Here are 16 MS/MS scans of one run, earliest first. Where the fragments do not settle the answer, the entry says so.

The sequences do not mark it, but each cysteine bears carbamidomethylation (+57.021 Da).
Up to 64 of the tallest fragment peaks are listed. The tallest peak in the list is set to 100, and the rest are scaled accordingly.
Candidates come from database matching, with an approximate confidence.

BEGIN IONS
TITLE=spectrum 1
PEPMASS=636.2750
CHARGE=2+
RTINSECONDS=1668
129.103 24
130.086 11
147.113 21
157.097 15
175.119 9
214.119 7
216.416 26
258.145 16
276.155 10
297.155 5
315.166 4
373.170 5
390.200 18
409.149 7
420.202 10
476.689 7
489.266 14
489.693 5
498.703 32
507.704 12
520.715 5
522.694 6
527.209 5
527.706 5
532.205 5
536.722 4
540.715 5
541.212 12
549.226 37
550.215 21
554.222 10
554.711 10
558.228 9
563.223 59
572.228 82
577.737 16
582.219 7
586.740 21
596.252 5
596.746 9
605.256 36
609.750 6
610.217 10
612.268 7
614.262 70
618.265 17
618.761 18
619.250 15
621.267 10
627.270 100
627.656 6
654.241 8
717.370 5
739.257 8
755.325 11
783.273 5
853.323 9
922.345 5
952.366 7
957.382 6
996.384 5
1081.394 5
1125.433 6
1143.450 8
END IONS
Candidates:
- VGGTSDVEVNEK with a calcium ion in place of two protons (+37.947 Da) (unlocalised)	0.90
From protein: 60 kDa heat shock protein, mitochondrial (Hspd1, P63038) | Location: 406-417
Fragment annotation:
* 627.270 = p-H2O++
* 549.226 = y10-H2O++
* 129.103 = a2+
* 147.113 = y1+
* 586.740 = y11++
* 390.200 = y3+
* 577.737 = y11-H2O++
* 258.145 = y2-H2O+
* 157.097 = b2+
* 489.266 = y4+
* 130.086 = y1-NH3+
* 276.155 = y2+
* 558.228 = y10++
* 853.323 = y7-NH3+
* 654.241 = b7+
* 214.119 = b3+
* 1125.433 = b11+
* 957.382 = y8+
* 373.170 = y3-NH3+
* 520.715 = y9-H2O++
* 996.384 = b10+
* 783.273 = b8+
* 297.155 = b4-H2O+
* 717.370 = y6+
* 315.166 = b4+

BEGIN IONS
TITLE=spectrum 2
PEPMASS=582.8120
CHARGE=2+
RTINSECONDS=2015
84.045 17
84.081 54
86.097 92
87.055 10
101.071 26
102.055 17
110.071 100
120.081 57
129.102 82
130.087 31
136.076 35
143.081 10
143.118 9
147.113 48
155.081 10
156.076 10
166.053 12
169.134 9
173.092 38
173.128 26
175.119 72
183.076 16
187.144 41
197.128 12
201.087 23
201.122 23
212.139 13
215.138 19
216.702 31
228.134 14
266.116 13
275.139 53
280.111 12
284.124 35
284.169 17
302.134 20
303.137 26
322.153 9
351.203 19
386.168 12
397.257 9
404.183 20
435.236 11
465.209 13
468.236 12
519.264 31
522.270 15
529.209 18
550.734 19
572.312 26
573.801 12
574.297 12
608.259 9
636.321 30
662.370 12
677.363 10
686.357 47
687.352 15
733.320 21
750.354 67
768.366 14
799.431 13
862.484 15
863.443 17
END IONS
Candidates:
- (+26)-FETVHQIHK	0.85
From protein: 55 kDa erythrocyte membrane protein (Mpp1, P70290) | Location: 363-371 | Stretches of unproven order: F1-E2, H5-Q6
Fragment annotation:
* 110.071 = H immonium
* 86.097 = L/I immonium
* 129.102 = y1-H2O+
* 750.354 = b6-H2O+
* 120.081 = F immonium
* 84.081 = K-NH3 immonium
* 275.139 = a2+
* 147.113 = y1+
* 130.087 = y1-NH3+
* 303.137 = b2+
* 101.071 = Q immonium
* 404.183 = b3+
* 84.045 = E-H2O immonium
* 863.443 = b7-H2O+
* 284.169 = y2+
* 102.055 = E immonium
* 862.484 = y7+
* 768.366 = b6+
* 662.370 = y5+
* 574.297 = p-NH3++
* 573.801 = p-H2O++
* 386.168 = b3-H2O+
* 397.257 = y3+

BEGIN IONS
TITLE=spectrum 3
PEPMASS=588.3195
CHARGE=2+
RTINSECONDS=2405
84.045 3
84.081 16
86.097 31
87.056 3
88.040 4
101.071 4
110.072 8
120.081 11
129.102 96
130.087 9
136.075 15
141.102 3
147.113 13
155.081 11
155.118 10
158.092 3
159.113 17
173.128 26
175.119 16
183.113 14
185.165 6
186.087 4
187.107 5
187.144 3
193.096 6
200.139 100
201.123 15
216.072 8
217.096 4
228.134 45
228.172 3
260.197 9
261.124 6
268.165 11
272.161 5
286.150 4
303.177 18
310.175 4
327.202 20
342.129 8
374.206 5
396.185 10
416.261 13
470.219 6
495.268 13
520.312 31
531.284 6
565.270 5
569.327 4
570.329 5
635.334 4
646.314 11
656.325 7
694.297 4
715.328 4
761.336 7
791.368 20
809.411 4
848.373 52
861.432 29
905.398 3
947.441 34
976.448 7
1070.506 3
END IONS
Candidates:
- SVKPEDPYLK	0.99
Peptide ends: one end was not made by the enzyme | Stretches of unproven order: S1-V2, P4-E5, P7-Y8
Fragment annotation:
* 129.102 = y1-H2O+
* 86.097 = L/I immonium
* 520.312 = y4+
* 861.432 = y7+
* 159.113 = a2+
* 84.081 = K-NH3 immonium
* 136.075 = Y immonium
* 495.268 = y8++
* 147.113 = y1+
* 260.197 = y2+
* 130.087 = y1-NH3+
* 342.129 = internal PED
* 656.325 = b6+
* 187.107 = b2+
* 374.206 = internal PYL
* 715.328 = internal PEDPYL
* 88.040 = D immonium
* 635.334 = y5+
* 84.045 = E-H2O immonium

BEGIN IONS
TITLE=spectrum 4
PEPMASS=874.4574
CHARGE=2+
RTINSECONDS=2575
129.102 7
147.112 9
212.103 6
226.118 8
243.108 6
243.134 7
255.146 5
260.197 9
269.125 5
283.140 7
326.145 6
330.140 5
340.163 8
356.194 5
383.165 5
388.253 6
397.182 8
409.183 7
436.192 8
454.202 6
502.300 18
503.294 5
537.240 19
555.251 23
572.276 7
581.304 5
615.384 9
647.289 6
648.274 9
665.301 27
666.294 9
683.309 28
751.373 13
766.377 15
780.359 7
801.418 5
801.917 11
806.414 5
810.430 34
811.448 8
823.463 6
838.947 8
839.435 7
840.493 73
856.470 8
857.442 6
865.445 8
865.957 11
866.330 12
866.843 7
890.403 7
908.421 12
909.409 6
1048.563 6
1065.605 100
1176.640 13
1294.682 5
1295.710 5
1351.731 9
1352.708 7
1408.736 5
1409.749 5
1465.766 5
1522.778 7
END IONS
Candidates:
- AGPGGGGTQPQPQLNQLK	0.99
From protein: Probable ATP-dependent RNA helicase DDX6 (Ddx6, P54823) | Location: 29-46 | Peptide ends: one end was not made by the enzyme | Stretches of unproven order: P12-Q13
Fragment annotation:
* 1065.605 = y9+
* 840.493 = y7+
* 810.430 = y16++
* 683.309 = b9+
* 665.301 = b9-H2O+
* 555.251 = b8+
* 537.240 = b8-H2O+
* 502.300 = y4+
* 1176.640 = y10-NH3+
* 908.421 = b11+
* 801.917 = y16-NH3++
* 865.957 = p-NH3++
* 147.112 = y1+
* 1351.731 = y12+
* 615.384 = y5+
* 260.197 = y2+
* 666.294 = b9-NH3+
* 226.118 = b3+
* 865.445 = p-H2O++
* 436.192 = b7-H2O+
* 397.182 = b6+
* 340.163 = b5+
* 838.947 = y17++
* 890.403 = b11-H2O+
* 780.359 = b10+
* 129.102 = y1-H2O+
* 1522.778 = y15+
* 283.140 = b4+
* 1048.563 = y9-NH3+
* 823.463 = y7-NH3+
* 243.108 = internal NQ
* 326.145 = internal PGGGG
* 212.103 = internal GPG
* 388.253 = y3+
* 454.202 = b7+
* 581.304 = internal PQLNQ
* 801.418 = y16-H2O++
* 1409.749 = y13+ iso1
* 1408.736 = y13+
* 269.125 = internal GPGG
* 255.146 = a4+
* 356.194 = internal QLN
* 1465.766 = y14+

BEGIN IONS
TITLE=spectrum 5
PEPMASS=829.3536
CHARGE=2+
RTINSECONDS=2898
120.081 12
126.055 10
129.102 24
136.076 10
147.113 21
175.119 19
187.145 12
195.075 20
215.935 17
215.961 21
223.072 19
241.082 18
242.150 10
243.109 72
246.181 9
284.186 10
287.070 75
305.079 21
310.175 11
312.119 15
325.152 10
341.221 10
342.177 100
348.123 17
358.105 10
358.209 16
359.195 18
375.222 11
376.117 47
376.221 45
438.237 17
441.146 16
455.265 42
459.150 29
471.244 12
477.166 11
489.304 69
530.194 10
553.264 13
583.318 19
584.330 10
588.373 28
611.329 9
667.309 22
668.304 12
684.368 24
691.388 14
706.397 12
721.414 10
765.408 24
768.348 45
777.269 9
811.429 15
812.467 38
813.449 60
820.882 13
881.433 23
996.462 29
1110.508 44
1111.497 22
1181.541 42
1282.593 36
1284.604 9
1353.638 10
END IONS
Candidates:
- (ac)-M(ox)DATANDITNDQYK	0.60
Fragment annotation:
* 287.070 = b2-H2O+
* 376.117 = b3+
* 768.348 = y6+
* 1110.508 = y9+
* 1181.541 = y10+
* 1282.593 = y11+
* 996.462 = y8+
* 459.150 = b4-H2O+
* 129.102 = y1-H2O+
* 881.433 = y7+
* 667.309 = y5+
* 147.113 = y1+
* 305.079 = b2+
* 241.082 = b2-CH4SO+
* 438.237 = y3+
* 348.123 = a3+
* 312.119 = b3-CH4SO+
* 553.264 = y4+
* 668.304 = y12-H2O++
* 477.166 = b4+
* 310.175 = y2+
* 530.194 = b5-H2O+
* 358.105 = b3-H2O+
* 1353.638 = y12+
* 136.076 = Y immonium
* 777.269 = b7+

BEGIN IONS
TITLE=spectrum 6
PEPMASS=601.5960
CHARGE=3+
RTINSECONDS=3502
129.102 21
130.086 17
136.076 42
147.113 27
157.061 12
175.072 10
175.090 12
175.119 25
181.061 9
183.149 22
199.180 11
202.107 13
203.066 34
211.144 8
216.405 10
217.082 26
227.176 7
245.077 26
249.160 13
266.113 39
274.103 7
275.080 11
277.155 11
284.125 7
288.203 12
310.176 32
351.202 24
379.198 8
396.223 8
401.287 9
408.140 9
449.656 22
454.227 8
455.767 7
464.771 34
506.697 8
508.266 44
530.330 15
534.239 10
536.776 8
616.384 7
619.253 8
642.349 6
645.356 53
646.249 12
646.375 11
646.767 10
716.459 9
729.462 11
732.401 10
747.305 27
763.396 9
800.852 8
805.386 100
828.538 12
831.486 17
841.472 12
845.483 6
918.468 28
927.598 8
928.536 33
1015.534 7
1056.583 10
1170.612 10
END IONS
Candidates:
- MAPYQGPDAAPGALDYK plus a calcium ion in place of two protons (+37.947 Da), site not determined	0.40
Fragment annotation:
* 136.076 = Y immonium
* 310.176 = y2+
* 147.113 = y1+
* 129.102 = y1-H2O+
* 130.086 = y1-NH3+
* 175.090 = a2+
* 534.239 = y15+++
* 763.396 = y7+
* 800.852 = y15++

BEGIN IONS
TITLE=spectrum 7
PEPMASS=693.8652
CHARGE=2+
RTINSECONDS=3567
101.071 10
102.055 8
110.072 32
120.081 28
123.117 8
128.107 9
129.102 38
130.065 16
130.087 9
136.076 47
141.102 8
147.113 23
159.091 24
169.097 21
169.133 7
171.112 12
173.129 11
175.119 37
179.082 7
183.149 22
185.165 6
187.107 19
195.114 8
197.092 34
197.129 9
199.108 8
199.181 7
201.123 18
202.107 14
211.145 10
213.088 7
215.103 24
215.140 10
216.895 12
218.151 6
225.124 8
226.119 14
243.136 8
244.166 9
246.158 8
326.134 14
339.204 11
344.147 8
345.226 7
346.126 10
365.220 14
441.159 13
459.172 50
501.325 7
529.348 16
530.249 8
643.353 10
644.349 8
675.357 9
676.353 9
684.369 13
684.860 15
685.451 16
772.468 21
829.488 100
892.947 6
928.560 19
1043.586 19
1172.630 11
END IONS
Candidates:
- (ac)-ATEDVGSGVALVAR	0.85
From protein: N-acetylglucosamine-6-phosphate deacetylase (Amdhd2, Q8JZV7) | Location: 83-96 | Stretches of unproven order: A1-T2, S7-V9, A10-L11
Fragment annotation:
* 829.488 = y9+
* 459.172 = b4+
* 175.119 = y1+
* 197.092 = b2-H2O+
* 215.103 = b2+
* 772.468 = y8+
* 187.107 = a2+
* 1043.586 = y11+
* 928.560 = y10+
* 529.348 = y5+
* 684.860 = p-H2O++
* 326.134 = b3-H2O+
* 441.159 = b4-H2O+
* 171.112 = internal VA
* 1172.630 = y12+
* 346.126 = internal TED
* 246.158 = y2+
* 102.055 = E immonium
* 344.147 = b3+
* 345.226 = y3+

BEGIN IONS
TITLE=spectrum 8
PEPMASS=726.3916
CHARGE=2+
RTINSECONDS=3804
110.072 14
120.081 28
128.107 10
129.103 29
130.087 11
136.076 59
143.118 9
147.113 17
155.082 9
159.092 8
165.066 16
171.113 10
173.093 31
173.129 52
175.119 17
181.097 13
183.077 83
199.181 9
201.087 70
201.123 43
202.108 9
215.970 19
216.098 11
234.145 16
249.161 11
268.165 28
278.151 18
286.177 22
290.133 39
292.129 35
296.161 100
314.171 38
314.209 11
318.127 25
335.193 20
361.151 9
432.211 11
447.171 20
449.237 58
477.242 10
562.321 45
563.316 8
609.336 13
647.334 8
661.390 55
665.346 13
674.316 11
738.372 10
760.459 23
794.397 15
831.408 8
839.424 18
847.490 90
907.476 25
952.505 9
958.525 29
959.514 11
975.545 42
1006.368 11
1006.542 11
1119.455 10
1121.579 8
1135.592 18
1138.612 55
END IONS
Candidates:
- (ac)-ASIYQSVVINTSK	0.85
From protein: Flavin-containing monooxygenase 5 (Fmo5, P97872) | Location: 53-65 | Stretches of unproven order: A1-S2
Fragment annotation:
* 296.161 = b3-H2O+
* 847.490 = y8+
* 183.077 = b2-H2O+
* 201.087 = b2+
* 136.076 = Y immonium
* 449.237 = y4+
* 661.390 = y6+
* 1138.612 = y10+
* 173.129 = internal SI-CO
* 562.321 = y5+
* 201.123 = internal SI
* 975.545 = y9+
* 314.171 = b3+
* 292.129 = internal YQ
* 173.093 = a2+
* 958.525 = y9-NH3+
* 129.103 = y1-H2O+
* 760.459 = y7+
* 286.177 = a3+
* 335.193 = y3+
* 147.113 = y1+
* 234.145 = y2+
* 216.098 = internal QS
* 130.087 = y1-NH3+
* 432.211 = y4-NH3+
* 674.316 = b6-H2O+
* 1121.579 = y10-NH3+

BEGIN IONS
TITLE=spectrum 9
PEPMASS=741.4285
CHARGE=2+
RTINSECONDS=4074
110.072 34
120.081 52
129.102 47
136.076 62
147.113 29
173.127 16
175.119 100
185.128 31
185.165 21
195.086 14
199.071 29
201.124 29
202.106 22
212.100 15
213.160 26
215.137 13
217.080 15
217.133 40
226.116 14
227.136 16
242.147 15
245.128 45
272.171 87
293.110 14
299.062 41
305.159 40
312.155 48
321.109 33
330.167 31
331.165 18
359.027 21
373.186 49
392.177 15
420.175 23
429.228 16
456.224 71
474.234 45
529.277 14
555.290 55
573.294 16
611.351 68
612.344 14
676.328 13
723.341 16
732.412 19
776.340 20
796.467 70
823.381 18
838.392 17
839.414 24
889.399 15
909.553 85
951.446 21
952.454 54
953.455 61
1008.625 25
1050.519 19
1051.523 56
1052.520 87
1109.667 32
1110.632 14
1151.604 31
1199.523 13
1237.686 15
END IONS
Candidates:
- (+26)-FAQTVIGKPIEPR	0.85
From protein: Peroxisomal bifunctional enzyme (Ehhadh, Q9DBM2) | Location: 182-194 | Stretches of unproven order: F1-A2, G7-K8, P9-E11
Fragment annotation:
* 175.119 = y1+
* 272.171 = y2+
* 909.553 = y8+
* 456.224 = b4-H2O+
* 796.467 = y7+
* 611.351 = y5+
* 555.290 = b5-H2O+
* 120.081 = F immonium
* 373.186 = b3+
* 245.128 = b2+
* 474.234 = b4+
* 217.133 = a2+
* 1109.667 = y10+
* 201.124 = internal TV
* 213.160 = internal VI
* 1008.625 = y9+
* 185.165 = internal VI-CO
* 173.127 = internal TV-CO

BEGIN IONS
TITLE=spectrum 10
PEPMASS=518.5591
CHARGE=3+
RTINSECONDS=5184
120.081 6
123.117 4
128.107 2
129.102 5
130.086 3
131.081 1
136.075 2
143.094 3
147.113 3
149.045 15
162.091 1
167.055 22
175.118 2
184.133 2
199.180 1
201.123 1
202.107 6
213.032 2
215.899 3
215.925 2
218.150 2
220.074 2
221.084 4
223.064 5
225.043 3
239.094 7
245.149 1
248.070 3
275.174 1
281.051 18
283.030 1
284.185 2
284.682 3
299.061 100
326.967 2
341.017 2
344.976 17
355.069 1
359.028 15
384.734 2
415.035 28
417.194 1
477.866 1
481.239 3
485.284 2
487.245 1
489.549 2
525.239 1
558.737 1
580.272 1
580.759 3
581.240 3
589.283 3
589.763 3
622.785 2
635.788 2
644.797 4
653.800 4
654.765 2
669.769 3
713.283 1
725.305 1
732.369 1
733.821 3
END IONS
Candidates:
- SCETDALINFFAK + a calcium ion in place of two protons (+37.947 Da) (site open)	0.40
Fragment annotation:
* 120.081 = F immonium
* 129.102 = y1-H2O+
* 644.797 = y11-H2O++
* 653.800 = y11++
* 130.086 = y1-NH3+
* 147.113 = y1+
* 733.821 = y12++
* 248.070 = b2+
* 589.283 = y10++
* 220.074 = a2+
* 489.549 = y12+++
* 218.150 = y2+
* 725.305 = y12-NH3++
* 580.272 = y10-H2O++
* 201.123 = y2-NH3+

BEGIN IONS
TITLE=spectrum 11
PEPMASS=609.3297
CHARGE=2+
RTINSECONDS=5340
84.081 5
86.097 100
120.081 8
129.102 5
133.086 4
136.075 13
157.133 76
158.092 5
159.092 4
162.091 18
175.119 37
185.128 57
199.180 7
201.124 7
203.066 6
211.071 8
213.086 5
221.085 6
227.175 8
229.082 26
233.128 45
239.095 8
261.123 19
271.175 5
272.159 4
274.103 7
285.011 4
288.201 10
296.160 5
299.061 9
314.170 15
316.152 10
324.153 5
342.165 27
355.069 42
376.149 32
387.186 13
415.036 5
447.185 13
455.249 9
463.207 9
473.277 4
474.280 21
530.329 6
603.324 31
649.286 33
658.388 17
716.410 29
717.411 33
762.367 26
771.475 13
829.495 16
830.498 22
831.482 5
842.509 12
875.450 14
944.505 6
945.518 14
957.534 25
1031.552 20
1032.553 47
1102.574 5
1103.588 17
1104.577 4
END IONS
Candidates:
- (+26)-YADALQEIIR	0.85
From protein: Sulfide:quinone oxidoreductase, mitochondrial (Sqor, Q9R112) | Location: 242-251 | Stretches of unproven order: Y1-A2, E7-I8
Fragment annotation:
* 86.097 = L/I immonium
* 233.128 = a2+
* 175.119 = y1+
* 376.149 = b3+
* 957.534 = y8+
* 261.123 = b2+
* 162.091 = a1+
* 658.388 = y5+
* 447.185 = b4+
* 771.475 = y6+
* 136.075 = Y immonium
* 842.509 = y7+
* 288.201 = y2+
* 530.329 = y4+
* 271.175 = y2-NH3+
* 158.092 = y1-NH3+

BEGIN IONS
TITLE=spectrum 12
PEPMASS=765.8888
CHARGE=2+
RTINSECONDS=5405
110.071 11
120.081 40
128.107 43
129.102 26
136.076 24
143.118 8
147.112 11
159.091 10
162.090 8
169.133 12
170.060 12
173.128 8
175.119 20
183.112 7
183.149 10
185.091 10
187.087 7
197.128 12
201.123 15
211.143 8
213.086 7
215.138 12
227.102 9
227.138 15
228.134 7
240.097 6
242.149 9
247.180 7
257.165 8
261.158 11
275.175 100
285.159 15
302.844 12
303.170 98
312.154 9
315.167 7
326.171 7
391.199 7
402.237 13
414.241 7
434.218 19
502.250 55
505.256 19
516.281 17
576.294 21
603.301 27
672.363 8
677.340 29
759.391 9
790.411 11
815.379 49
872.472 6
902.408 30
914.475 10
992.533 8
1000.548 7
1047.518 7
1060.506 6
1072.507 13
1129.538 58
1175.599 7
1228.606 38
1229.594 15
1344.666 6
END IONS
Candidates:
- (ac)-IFVGGLSPDTPEEK	0.80
Fragment annotation:
* 275.175 = a2+
* 303.170 = b2+
* 1129.538 = y11+
* 502.250 = y4+
* 815.379 = y7+
* 128.107 = a1+
* 120.081 = F immonium
* 1228.606 = y12+
* 902.408 = y8+
* 603.301 = y5+
* 129.102 = y1-H2O+
* 516.281 = b5+
* 285.159 = b2-H2O+
* 201.123 = internal LS
* 1072.507 = y10+
* 402.237 = b3+
* 147.112 = y1+
* 185.091 = internal SP
* 227.102 = internal PE
* 173.128 = internal LS-CO
* 213.086 = internal PD
* 183.112 = internal LS-H2O
* 228.134 = internal GGL
* 315.167 = internal GGLS

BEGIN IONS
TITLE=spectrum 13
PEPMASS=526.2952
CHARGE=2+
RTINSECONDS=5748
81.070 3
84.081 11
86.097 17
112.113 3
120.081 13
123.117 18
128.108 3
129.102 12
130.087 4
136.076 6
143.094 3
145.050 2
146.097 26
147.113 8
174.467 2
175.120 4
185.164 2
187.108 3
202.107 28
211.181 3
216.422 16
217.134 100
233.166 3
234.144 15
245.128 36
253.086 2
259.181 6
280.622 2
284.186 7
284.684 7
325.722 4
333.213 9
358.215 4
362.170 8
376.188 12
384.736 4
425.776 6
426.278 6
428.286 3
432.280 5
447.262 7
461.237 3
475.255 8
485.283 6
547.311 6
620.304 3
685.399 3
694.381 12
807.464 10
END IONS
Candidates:
- (+26)-AFLFDVVSK	0.85
Stretches of unproven order: A1-F2
Fragment annotation:
* 217.134 = a2+
* 245.128 = b2+
* 86.097 = L/I immonium
* 234.144 = y2+
* 120.081 = F immonium
* 376.188 = internal LFD
* 694.381 = y6+
* 129.102 = y1-H2O+
* 84.081 = K-NH3 immonium
* 807.464 = y7+
* 333.213 = y3+
* 362.170 = internal FDV
* 475.255 = internal LFDV
* 147.113 = y1+
* 547.311 = y5+
* 432.280 = y4+
* 358.215 = b3+
* 130.087 = y1-NH3+
* 187.108 = internal VS
* 620.304 = b5+
* 461.237 = internal FDVV

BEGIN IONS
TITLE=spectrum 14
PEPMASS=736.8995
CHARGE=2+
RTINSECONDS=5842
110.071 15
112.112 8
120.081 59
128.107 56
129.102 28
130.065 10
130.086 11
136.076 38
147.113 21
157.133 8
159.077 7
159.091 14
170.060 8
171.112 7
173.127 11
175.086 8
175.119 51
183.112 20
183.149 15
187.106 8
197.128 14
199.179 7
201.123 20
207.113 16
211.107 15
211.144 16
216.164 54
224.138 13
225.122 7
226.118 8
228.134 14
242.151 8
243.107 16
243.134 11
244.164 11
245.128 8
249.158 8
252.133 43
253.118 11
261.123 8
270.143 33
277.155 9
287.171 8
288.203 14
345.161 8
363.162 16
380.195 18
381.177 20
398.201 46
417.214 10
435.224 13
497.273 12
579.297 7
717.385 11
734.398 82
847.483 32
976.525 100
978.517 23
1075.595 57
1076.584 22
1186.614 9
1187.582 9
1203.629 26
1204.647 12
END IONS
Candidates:
- (ac)-LNQVELPYWLR	0.70
Fragment annotation:
* 976.525 = y7+
* 734.398 = y5+
* 1075.595 = y8+
* 128.107 = a1+
* 175.119 = y1+
* 398.201 = b3+
* 252.133 = b2-H2O+
* 136.076 = Y immonium
* 270.143 = b2+
* 847.483 = y6+
* 381.177 = b3-NH3+
* 380.195 = b3-H2O+
* 243.107 = internal NQ
* 211.144 = internal LP
* 183.149 = internal LP-CO
* 228.134 = internal QV
* 159.091 = W immonium
* 288.203 = y2+
* 497.273 = b4+
* 243.134 = internal EL
* 253.118 = b2-NH3+
* 1186.614 = y9-NH3+
* 261.123 = internal PY
* 242.151 = a2+
* 225.122 = internal EL-H2O

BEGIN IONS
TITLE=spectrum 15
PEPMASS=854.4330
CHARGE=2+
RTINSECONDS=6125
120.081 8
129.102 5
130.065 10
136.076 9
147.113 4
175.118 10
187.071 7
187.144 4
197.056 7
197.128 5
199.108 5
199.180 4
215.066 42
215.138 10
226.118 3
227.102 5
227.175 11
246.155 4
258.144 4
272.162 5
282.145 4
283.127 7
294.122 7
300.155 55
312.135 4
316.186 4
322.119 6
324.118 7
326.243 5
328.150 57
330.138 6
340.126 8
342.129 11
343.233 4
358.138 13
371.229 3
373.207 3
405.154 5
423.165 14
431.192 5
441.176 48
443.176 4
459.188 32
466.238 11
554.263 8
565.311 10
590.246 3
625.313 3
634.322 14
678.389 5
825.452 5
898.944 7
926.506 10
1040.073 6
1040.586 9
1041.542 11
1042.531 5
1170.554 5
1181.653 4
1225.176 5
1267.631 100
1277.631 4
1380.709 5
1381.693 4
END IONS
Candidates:
- (ac)-DGLLPEDTFIVGYAR	0.85
From protein: Glucose-6-phosphate 1-dehydrogenase X (G6pdx, Q00612) | Location: 58-72 | Stretches of unproven order: D1-G2, P5-E6, G12-Y13
Fragment annotation:
* 1267.631 = y11+
* 328.150 = b3+
* 300.155 = a3+
* 215.066 = b2+
* 634.322 = y11++
* 466.238 = y4+
* 1041.542 = y9+
* 342.129 = internal PED
* 227.175 = internal LL
* 175.118 = y1+
* 565.311 = y5+
* 926.506 = y8+
* 136.076 = Y immonium
* 120.081 = F immonium
* 187.071 = a2+
* 197.056 = b2-H2O+
* 324.118 = internal PED-H2O
* 825.452 = y7+
* 1380.709 = y12+
* 678.389 = y6+
* 227.102 = internal PE
* 199.108 = internal PE-CO
* 199.180 = internal LL-CO
* 443.176 = internal PEDT
* 246.155 = y2+
* 590.246 = internal PEDTF
* 625.313 = y11-H2O++

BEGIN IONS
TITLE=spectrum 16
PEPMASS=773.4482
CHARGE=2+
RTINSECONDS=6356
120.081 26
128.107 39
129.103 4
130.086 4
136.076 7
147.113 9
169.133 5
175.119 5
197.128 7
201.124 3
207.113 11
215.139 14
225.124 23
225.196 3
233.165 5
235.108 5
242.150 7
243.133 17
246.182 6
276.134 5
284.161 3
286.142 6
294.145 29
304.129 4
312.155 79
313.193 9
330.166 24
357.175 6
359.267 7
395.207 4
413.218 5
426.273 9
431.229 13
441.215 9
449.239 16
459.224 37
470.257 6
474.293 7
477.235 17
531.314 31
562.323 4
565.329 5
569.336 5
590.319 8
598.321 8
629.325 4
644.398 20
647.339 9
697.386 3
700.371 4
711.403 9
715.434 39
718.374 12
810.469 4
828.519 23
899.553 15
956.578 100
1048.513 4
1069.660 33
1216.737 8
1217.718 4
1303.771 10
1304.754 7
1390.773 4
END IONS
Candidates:
- (ac)-LSSFIGAIAIGDLVK	0.90
From protein: T-complex protein 1 subunit beta (Cct2, P80314) | Location: 26-40 | Stretches of unproven order: L1-S2
Fragment annotation:
* 956.578 = y10+
* 312.155 = b3-H2O+
* 128.107 = a1+
* 715.434 = y7+
* 459.224 = b4-H2O+
* 1069.660 = y11+
* 531.314 = y5+
* 120.081 = F immonium
* 330.166 = b3+
* 828.519 = y8+
* 225.124 = b2-H2O+
* 644.398 = y6+
* 477.235 = b4+
* 243.133 = b2+
* 449.239 = a4+
* 899.553 = y9+
* 215.139 = a2+
* 718.374 = b7+
* 207.113 = internal SF-CO
* 1303.771 = y13+
* 647.339 = b6+
* 147.113 = y1+
* 590.319 = b5+
* 1216.737 = y12+
* 242.150 = internal IGA
* 474.293 = y4+
* 359.267 = y3+
* 246.182 = y2+
* 286.142 = internal IGD
* 357.175 = internal AIGD
* 235.108 = internal SF
* 562.323 = a5+
* 129.103 = y1-H2O+
* 629.325 = b6-H2O+
* 130.086 = y1-NH3+
* 700.371 = b7-H2O+

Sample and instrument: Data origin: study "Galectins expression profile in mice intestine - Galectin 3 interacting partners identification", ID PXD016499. The sample under study is from Mus musculus. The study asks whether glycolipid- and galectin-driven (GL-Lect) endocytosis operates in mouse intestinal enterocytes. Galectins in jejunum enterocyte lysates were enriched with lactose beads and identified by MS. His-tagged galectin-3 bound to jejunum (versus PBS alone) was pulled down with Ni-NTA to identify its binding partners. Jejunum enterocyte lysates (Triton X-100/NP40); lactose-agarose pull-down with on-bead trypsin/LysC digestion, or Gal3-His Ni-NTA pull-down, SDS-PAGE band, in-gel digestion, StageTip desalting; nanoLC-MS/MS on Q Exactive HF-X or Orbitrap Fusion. Sample details: strain: C57BL/6; material: jejunum enterocytes. Enzyme: trypsin. Ions fragmented via HCD.